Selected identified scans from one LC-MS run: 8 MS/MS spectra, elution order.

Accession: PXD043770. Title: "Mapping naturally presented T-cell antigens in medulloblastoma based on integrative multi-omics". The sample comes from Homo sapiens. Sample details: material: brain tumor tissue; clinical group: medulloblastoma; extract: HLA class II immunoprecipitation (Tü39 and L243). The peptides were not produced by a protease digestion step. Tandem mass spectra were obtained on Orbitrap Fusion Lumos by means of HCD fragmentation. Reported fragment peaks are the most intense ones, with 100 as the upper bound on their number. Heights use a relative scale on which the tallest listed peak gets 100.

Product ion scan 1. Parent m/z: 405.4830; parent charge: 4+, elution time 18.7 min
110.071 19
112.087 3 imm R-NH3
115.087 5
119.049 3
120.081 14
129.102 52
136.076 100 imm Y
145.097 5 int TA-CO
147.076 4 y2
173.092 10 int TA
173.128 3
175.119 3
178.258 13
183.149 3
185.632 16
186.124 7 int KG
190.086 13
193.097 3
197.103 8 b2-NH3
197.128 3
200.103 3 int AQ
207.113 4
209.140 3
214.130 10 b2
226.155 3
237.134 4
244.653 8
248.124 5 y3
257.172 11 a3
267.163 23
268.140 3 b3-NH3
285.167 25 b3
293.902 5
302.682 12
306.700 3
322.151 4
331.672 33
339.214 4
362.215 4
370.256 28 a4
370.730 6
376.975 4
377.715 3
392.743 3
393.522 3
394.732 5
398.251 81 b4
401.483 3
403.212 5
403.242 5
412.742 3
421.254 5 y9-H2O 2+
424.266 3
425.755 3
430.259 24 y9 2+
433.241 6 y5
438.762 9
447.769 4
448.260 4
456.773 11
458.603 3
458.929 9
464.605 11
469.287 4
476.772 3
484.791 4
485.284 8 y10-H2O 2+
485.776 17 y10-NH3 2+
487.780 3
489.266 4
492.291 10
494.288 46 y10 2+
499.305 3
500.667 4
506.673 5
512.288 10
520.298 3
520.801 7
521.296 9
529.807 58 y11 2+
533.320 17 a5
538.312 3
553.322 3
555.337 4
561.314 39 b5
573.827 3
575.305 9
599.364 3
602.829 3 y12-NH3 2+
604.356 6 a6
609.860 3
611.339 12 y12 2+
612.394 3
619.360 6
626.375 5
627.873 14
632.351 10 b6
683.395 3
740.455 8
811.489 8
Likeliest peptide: GRALYAQARAKGKTAG
How sure: 99%
Mods: none | Theoretical neutral mass: 1617.9063 Da | Mass error: -2.1 ppm | Share of listed intensity explained: 52% | Species: Homo sapiens

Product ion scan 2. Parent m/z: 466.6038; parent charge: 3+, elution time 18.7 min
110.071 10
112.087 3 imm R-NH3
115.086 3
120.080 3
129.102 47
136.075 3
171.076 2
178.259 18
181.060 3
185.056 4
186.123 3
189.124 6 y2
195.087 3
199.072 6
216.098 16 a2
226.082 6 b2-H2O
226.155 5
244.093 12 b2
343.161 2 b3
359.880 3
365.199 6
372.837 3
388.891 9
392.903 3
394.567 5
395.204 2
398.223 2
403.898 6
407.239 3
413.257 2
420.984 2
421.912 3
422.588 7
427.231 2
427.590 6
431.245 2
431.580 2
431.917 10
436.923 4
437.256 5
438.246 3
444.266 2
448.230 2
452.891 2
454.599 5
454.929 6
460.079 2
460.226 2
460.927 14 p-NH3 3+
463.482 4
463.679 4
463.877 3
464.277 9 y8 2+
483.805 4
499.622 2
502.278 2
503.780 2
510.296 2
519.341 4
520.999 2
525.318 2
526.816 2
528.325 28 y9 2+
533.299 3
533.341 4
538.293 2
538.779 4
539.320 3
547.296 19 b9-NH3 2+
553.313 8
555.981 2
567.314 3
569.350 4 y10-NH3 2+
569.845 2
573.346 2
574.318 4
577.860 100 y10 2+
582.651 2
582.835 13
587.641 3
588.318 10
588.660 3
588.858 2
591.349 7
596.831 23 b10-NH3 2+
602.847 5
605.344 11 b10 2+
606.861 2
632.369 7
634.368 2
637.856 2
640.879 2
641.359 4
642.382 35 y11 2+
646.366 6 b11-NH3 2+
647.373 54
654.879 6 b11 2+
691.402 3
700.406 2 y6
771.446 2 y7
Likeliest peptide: NEVKRAQRQVVA
How sure: 99%
Mods: none | Theoretical neutral mass: 1396.7899 Da | Mass error: -0.2 ppm | Share of listed intensity explained: 42% | Species: Homo sapiens

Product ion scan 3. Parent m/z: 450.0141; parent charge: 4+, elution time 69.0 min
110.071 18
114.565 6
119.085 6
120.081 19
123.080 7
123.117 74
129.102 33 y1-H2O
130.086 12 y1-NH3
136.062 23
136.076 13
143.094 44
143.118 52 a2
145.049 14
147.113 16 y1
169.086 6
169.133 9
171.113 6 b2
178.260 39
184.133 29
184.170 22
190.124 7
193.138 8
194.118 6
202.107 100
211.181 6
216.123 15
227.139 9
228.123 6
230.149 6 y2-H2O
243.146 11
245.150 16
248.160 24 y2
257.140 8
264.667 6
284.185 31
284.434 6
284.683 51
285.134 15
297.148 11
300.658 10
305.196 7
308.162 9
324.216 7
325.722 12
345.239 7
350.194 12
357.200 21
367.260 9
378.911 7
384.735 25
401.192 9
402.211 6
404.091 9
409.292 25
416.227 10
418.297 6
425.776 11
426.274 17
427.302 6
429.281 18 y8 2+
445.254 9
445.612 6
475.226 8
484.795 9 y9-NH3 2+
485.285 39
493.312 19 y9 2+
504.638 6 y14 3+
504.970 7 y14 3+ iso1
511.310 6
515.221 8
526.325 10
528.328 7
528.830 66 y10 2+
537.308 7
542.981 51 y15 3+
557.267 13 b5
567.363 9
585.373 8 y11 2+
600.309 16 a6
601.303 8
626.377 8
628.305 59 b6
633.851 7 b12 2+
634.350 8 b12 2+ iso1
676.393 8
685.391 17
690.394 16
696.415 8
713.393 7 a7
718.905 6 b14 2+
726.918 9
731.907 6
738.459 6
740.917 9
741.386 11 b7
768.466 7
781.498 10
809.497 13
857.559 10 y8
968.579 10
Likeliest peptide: GIDRDAIAQAVRGLITK
How sure: 99%
Mods: none | Theoretical neutral mass: 1796.0268 Da | Mass error: +0.3 ppm | Share of listed intensity explained: 30% | Species: Homo sapiens

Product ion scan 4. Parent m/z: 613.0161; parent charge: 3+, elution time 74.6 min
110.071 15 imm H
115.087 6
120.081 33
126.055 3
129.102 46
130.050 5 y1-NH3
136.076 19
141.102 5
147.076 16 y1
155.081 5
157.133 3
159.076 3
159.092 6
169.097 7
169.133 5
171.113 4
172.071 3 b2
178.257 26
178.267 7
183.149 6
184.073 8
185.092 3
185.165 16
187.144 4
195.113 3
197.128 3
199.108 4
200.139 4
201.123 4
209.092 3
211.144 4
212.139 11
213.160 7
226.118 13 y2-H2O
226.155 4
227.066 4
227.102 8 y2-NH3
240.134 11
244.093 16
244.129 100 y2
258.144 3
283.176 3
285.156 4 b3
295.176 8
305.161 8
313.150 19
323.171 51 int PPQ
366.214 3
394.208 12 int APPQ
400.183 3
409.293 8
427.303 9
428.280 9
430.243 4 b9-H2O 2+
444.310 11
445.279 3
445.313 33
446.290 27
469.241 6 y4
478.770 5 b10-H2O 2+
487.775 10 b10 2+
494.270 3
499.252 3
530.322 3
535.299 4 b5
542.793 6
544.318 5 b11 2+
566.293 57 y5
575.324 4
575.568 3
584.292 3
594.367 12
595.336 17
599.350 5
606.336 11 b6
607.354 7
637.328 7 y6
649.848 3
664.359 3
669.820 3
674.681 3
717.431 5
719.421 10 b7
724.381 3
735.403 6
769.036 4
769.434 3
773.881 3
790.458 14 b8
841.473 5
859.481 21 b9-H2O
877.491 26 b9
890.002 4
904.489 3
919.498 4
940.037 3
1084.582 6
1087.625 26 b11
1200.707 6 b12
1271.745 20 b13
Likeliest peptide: NGIIHALASPLLAPPQPQ
How sure: 99%
Mods: none | Theoretical neutral mass: 1836.0258 Da | Mass error: +0.4 ppm | Share of listed intensity explained: 45% | Species: Homo sapiens

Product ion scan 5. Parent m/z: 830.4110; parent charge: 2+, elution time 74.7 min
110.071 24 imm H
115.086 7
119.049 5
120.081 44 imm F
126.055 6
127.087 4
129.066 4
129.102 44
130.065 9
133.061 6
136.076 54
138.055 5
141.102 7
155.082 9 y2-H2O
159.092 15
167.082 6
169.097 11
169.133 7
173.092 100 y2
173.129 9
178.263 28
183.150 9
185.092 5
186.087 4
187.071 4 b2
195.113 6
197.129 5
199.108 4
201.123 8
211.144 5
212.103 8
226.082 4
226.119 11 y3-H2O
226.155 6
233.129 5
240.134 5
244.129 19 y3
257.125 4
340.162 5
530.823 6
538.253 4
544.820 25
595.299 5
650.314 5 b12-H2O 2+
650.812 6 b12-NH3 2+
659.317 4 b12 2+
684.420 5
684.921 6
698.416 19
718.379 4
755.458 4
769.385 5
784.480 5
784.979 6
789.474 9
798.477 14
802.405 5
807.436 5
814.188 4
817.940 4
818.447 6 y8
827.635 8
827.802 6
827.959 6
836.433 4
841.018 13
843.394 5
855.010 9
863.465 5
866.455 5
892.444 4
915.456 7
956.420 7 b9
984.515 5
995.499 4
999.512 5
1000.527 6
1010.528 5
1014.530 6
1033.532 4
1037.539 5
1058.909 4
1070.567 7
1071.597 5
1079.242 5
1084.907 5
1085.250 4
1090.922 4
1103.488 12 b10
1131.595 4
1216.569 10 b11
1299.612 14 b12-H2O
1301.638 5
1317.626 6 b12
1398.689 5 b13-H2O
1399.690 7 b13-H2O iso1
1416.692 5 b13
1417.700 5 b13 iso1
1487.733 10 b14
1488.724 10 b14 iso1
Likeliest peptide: ADNGFLSHNFLTVAPG
How sure: 99%
Mods: none | Theoretical neutral mass: 1658.8053 Da | Mass error: +1.3 ppm | Share of listed intensity explained: 35% | Species: Homo sapiens

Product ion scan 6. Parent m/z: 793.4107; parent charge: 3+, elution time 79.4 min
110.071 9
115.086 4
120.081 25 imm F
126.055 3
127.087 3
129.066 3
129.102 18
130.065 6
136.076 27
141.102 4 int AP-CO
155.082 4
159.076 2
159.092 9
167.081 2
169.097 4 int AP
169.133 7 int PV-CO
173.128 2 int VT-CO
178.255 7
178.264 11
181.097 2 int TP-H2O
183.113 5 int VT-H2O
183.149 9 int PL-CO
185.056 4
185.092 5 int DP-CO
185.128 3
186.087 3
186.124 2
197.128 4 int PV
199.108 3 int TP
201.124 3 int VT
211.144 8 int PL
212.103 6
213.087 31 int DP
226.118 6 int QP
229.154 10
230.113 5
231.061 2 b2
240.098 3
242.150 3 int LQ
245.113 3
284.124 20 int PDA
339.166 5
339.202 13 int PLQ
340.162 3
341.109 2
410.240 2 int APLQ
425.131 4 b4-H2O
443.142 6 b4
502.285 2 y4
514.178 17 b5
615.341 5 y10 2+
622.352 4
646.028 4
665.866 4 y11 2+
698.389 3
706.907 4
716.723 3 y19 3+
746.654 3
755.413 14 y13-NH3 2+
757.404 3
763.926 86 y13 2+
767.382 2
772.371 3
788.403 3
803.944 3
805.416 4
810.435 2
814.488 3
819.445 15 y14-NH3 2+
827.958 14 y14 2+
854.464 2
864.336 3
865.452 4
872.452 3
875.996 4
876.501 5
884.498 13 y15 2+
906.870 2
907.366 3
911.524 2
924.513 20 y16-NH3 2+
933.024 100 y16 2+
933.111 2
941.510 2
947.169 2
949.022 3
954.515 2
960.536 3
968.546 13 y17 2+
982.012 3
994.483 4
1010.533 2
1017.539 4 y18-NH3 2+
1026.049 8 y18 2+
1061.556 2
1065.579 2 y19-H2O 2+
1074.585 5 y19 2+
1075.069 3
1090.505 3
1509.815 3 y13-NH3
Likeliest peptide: DDPDAPLQPVTPLQLFEGRRN
How sure: 99%
Mods: none | Theoretical neutral mass: 2377.2026 Da | Mass error: +3.2 ppm | Share of listed intensity explained: 66%

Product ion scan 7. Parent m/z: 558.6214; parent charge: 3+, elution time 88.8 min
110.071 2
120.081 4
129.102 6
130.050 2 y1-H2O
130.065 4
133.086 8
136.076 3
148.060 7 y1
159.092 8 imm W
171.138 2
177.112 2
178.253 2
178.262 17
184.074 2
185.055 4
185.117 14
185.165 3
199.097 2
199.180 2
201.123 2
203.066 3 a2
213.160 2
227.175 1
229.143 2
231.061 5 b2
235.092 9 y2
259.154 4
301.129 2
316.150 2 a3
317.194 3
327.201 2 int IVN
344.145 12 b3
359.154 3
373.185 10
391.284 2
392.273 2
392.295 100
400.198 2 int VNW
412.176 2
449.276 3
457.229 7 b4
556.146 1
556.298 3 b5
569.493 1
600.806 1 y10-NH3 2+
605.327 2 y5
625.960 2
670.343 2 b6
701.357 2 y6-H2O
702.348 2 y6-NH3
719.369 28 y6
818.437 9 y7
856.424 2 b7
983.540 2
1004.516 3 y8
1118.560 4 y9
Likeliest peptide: DDIIVNWVNRTLSE
How sure: 99%
Mods: none | Theoretical neutral mass: 1672.8420 Da | Mass error: +0.2 ppm | Share of listed intensity explained: 35% | Species: Homo sapiens

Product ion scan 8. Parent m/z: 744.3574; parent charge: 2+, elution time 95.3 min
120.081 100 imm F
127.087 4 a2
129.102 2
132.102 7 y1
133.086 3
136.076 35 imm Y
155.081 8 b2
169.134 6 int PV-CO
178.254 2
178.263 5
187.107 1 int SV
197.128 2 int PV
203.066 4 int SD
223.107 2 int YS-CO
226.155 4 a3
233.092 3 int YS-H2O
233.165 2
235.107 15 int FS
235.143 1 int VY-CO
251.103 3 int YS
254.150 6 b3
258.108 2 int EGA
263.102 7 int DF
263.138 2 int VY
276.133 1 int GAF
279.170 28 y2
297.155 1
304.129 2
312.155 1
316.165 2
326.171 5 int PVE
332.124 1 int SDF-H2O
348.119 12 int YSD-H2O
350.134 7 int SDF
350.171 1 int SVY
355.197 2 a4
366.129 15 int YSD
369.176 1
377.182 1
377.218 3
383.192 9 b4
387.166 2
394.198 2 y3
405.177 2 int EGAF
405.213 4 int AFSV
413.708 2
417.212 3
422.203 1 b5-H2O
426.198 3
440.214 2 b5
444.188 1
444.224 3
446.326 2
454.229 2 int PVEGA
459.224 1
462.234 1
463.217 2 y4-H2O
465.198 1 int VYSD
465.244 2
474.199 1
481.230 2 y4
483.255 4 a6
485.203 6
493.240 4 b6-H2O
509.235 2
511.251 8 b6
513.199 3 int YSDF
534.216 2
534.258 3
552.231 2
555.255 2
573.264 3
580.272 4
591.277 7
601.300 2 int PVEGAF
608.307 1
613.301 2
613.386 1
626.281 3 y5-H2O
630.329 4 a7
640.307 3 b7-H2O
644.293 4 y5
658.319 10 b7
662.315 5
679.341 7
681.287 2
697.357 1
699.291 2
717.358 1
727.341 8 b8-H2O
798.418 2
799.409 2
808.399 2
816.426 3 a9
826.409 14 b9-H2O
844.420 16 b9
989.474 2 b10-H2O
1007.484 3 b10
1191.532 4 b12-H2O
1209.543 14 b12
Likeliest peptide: GPVEGAFSVYSDFL
How sure: 99%
Mods: none | Theoretical neutral mass: 1486.6980 Da | Mass error: +1.5 ppm | Share of listed intensity explained: 80% | Species: Homo sapiens